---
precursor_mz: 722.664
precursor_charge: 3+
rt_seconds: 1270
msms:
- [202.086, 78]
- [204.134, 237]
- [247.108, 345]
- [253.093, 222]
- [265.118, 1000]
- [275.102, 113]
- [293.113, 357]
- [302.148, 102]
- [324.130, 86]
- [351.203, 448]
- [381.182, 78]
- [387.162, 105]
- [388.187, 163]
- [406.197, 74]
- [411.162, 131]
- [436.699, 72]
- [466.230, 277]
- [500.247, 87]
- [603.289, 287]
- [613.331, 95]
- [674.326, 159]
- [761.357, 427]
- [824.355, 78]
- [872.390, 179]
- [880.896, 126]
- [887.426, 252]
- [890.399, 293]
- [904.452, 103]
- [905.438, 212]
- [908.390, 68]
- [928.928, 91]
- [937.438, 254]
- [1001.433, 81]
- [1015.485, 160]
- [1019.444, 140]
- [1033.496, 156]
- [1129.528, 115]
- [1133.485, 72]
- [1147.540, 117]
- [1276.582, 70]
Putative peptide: EYLIRDDQNEESAHDFGK
Estimated probability: 99%
Modifications: none
Share of listed intensity explained: 92%
Backbone bonds with an ion: 13 of 17
Measured neutral mass: 2164.970 Da
Peak annotations:
y2 204.13
int. HD 253.09
a2 265.12
b2-H2O 275.10
b2 293.11
y5++ 302.15
int. AHD 324.13
y3 351.20
y7++ 381.18
int. RDD 387.16
b3-H2O 388.19
b3 406.20
int. SAHD 411.16
y8-H2O++ 436.70
y4 466.23
int. IRDD 500.25
y5 603.29
y6 674.33
y7 761.36
y14++ 824.36
y8-H2O 872.39
y15++ 880.90
b7-H2O 887.43
y8 890.40
b7 905.44
b15++ 908.39
y16-NH3++ 928.93
y16++ 937.44
y9-H2O 1001.43
b8-H2O 1015.49
y9 1019.44
b8 1033.50
b9-H2O 1129.53
y10 1133.49
b9 1147.54
b10 1276.58

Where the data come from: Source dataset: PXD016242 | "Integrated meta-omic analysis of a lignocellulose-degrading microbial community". Sample conditions: organism: SEM1b microbial consortium (Ruminiclostridium thermocellum, Coprothermobacter proteolyticus, Methanothermobacter thermautotrophicus and others); material: cells from culture; medium: spruce cellulose medium; time: 23 h. The sample was digested using trypsin. Spectra from Q Exactive, fragmentation method HCD.